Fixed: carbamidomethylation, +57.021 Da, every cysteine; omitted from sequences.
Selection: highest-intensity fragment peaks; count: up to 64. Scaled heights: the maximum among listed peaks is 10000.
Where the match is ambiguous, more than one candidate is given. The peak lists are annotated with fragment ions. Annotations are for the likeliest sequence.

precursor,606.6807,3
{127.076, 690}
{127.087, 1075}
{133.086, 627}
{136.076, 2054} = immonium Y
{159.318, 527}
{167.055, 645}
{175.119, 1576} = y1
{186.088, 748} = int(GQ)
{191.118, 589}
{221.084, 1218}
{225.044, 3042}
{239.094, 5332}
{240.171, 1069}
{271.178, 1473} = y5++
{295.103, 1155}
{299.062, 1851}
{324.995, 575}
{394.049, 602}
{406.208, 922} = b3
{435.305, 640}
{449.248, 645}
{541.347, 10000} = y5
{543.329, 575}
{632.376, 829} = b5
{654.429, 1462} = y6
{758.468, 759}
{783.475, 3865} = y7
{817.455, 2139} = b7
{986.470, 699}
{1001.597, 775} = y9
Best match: [Carbamyl]-YAKLIGQFAELPIVGR (20%) or YAK[Carbamyl]LIGQFAELPIVGR (15%)
The peaks do not settle the modification site.

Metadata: Taxonomy: Pseudomonas aeruginosa BWHPSA046. Conditions of this sample: strain: PAO1; material: total cell lysate; extract: streptavidin enrichment of desthiobiotin-clicked proteins. Cleaved with trypsin. Measured on Q Exactive Plus. Processing: isotope clusters collapsed and converted to charge 1; other peaks left as measured.